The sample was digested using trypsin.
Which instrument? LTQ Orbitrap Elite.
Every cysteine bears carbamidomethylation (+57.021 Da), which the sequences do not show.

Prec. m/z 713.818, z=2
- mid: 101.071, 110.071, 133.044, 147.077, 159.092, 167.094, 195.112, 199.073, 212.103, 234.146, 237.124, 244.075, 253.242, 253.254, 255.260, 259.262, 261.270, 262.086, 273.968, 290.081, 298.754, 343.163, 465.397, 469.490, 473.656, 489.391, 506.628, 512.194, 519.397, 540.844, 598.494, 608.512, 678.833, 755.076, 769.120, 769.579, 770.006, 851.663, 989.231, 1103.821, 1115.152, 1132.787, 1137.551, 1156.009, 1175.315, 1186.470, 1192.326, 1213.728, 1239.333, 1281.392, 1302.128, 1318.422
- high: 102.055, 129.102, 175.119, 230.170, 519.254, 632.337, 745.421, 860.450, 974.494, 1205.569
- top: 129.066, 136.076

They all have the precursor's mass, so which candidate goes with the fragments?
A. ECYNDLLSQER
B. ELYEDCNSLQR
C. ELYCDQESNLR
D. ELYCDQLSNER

Best fit: A

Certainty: very high, 99%
Ions assigned:
- 101.07: Q immonium
- 102.06: a1
- 133.04: C(cam) immonium
- 136.08: Y immonium
- 175.12: y1
- 262.09: a2
- 290.08: b2
- 343.16: internal-NDL
- 519.25: y4
- 632.34: y5
- 745.42: y6
- 860.45: y7
- 974.49: y8
- 1137.55: y9